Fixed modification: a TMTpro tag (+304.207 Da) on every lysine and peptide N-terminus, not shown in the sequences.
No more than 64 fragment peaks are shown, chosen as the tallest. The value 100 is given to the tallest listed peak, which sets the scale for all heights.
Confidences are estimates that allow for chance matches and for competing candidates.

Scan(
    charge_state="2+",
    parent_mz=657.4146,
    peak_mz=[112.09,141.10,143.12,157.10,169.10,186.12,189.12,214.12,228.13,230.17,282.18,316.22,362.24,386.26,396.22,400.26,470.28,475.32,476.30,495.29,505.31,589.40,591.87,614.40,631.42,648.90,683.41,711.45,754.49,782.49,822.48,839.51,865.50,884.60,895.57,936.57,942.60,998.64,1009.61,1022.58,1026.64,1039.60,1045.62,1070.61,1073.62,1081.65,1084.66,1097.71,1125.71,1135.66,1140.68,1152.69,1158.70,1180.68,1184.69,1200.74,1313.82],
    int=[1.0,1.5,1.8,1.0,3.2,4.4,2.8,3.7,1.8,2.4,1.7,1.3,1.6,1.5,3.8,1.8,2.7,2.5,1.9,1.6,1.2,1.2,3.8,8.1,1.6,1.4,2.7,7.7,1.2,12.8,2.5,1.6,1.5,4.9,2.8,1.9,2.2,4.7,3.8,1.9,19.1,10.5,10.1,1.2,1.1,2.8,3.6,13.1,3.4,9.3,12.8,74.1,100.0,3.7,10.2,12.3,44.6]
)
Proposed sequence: GIRPAINVGL, 0.99
Chemical formula: C53[13C]7H105N15[15N]2O15; Monoisotopic mass: 1312.8152 Da; Error: -0.4 ppm; Matched intensity: 32%; Bond coverage: 7 of 9; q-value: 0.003; Measured neutral mass: 1312.815 Da; Stretches of unproven order: P4-A5, I6-N7
Fragment matches: imm R-17 (112.09) | y2 (189.12) | b1 (362.24) | b5^2 (400.26) | b2 (475.32) | b7-17^2 (505.31) | b9^2 (591.87) | b3-17 (614.40) | b3 (631.42) | p-17^2 (648.90) | y7 (683.41) | b4-17 (711.45) | b5-17 (782.49) | y8-17 (822.48) | y8 (839.51) | b6-17 (895.57) | a7 (998.64) | b7-17 (1009.61) | b7 (1026.64) | a8 (1097.71) | b8 (1125.71) | p (1313.82)

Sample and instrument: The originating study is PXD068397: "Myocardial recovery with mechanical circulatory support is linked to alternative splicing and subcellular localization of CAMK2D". Origin (species): Homo sapiens. The digestion used trypsin. Data were collected on Q Exactive HF-X. Where isotope peaks gave a fragment's charge, it was converted to its singly charged m/z.